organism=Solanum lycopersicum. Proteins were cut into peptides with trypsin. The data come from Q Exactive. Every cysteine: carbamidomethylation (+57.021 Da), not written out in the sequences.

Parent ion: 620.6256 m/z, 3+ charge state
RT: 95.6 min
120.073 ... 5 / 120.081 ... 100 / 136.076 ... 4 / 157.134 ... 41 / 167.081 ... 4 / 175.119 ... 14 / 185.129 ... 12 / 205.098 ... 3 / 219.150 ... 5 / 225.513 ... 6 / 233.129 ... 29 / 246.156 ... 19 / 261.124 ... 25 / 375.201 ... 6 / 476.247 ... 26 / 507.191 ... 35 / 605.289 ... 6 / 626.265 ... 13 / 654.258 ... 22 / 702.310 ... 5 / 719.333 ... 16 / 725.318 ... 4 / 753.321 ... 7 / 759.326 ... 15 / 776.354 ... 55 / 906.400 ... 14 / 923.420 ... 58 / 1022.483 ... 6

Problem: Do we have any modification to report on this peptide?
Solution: No, none.

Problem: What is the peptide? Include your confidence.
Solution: ALPYMDFVFGNETEAR (0.99)

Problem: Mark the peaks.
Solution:
ion	m/z
imm(F)	120.081
imm(Y)	136.076
a2	157.134
y1	175.119
b2	185.129
FG internal	205.098
PY-CO internal	233.129
y2	246.156
PY internal	261.124
y3	375.201
y4	476.247
PYMD internal	507.191
y5	605.289
PYMDF internal	654.258
y6-NH3	702.310
y6	719.333
y7-NH3	759.326
y7	776.354
y8-NH3	906.400
y8	923.420
y9	1022.483